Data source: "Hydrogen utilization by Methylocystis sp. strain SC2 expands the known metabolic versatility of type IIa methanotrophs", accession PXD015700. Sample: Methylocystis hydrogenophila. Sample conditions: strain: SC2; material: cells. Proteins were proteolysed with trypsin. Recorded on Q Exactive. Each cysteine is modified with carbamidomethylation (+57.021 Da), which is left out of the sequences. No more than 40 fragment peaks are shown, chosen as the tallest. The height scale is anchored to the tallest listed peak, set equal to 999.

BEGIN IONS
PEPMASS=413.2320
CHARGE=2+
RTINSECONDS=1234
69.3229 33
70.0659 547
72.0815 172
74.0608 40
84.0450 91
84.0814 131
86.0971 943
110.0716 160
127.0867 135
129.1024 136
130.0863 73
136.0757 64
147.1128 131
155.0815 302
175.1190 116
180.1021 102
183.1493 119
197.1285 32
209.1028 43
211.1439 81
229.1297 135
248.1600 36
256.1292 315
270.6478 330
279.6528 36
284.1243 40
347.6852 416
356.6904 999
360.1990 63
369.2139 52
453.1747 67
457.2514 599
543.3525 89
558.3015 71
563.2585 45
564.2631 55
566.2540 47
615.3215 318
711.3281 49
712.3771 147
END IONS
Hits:
1. IPGTPGAGR [99%]
Mods: none | Intensity explained: 78% | Cleavages seen: 6 of 8 | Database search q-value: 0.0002 | Observed mass: 824.449 Da | Order not fixed by the main ion series: G6-G8
Annotated peaks:
70.0659  immonium P
74.0608  immonium T
86.0971  immonium L/I
127.0867  int. PG-CO
155.0815  int. PG
175.1190  y1
183.1493  a2
211.1439  b2
229.1297  y5++
256.1292  int. PGT
270.6478  y6-H2O++
279.6528  y6++
347.6852  y8-H2O++
356.6904  y8++
360.1990  y4
369.2139  b4
457.2514  y5
558.3015  y6
615.3215  y7
712.3771  y8